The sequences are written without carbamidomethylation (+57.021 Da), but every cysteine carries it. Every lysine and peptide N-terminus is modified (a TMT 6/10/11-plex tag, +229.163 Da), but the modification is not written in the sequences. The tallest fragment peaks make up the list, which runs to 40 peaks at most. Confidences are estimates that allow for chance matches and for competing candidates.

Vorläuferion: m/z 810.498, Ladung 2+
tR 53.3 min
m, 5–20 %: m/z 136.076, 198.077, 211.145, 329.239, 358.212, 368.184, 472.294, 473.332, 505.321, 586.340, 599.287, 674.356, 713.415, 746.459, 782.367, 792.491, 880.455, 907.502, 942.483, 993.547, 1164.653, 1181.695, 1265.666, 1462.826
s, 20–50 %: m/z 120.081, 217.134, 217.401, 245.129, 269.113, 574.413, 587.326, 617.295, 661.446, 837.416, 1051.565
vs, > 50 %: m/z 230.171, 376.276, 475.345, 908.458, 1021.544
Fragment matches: nothing assigned
Candidate peptides: unidentified

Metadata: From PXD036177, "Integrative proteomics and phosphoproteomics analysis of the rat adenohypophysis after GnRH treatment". The sample analysed here came from Rattus norvegicus. Sample details: material: adenohypophysis; multiplexed conditions: negative control and GnRH (gonadorelin) treated. Protein digestion was performed with trypsin. Fragment spectra were generated by HCD and measured on Q Exactive HF.